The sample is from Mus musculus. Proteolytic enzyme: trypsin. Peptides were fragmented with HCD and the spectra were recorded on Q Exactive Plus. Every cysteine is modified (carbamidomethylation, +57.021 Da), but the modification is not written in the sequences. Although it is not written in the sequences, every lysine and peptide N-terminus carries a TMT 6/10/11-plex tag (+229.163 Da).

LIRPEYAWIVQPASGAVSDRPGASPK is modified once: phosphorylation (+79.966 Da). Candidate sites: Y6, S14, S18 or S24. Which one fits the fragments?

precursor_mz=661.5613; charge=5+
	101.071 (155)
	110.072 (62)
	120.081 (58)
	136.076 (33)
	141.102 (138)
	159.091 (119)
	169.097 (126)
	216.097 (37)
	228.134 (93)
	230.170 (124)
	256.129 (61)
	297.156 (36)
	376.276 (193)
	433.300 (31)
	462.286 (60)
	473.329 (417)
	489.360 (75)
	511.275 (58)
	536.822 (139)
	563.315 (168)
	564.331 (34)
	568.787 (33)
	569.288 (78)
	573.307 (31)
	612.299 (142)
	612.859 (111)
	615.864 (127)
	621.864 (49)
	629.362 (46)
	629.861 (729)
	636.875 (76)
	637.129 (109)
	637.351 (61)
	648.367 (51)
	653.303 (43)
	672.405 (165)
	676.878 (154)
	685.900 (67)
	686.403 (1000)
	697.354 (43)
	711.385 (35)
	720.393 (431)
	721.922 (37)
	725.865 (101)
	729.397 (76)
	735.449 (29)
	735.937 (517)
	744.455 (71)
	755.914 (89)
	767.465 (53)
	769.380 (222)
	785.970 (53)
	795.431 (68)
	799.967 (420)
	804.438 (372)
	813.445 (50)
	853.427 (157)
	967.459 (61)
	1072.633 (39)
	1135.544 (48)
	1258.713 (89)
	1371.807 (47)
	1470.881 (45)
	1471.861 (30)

So it is S24: LIRPEYAWIVQPASGAVSDRPGAS(ph)PK. y(7)++ at 511.275 and y(8)++ at 568.787 can be explained by S24 but not by S18. It is S24, and not S14, that fits y(7)++ at 511.275, y(9)++ at 612.299 and y(12)++ at 725.865. Modification at S24 explains b(8)++ at 629.861, b(9)++ at 686.403 and b(10)++ at 735.937; modification at Y6 does not.

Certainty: high, 99%
Peak annotations: {"101.071": "Q immonium", "136.076": "Y immonium", "141.102": "int. PA-CO", "159.091": "W immonium", "169.097": "int. PA", "216.097": "int. ASG", "228.134": "int. VQ", "230.170": "tag ion", "256.129": "int. PAS", "297.156": "int. QPA", "376.276": "y(1)", "462.286": "y(7)-H3PO4++", "473.329": "y(2)", "511.275": "y(7)++", "536.822": "b(7)++", "563.315": "y(9)-H3PO4++", "568.787": "y(8)++", "569.288": "y(15)+++", "612.299": "y(9)++", "629.861": "b(8)++", "648.367": "y(11)-H3PO4++", "676.878": "y(12)-H3PO4++", "686.403": "b(9)++", "697.354": "y(11)++", "720.393": "y(13)-H3PO4++", "725.865": "y(12)++", "735.937": "b(10)++", "755.914": "y(14)-H3PO4++", "767.465": "y(6)-H3PO4", "769.380": "y(13)++", "799.967": "b(11)++", "804.438": "y(15)-H3PO4++", "853.427": "y(15)++", "1072.633": "b(7)", "1258.713": "b(8)", "1371.807": "b(9)"}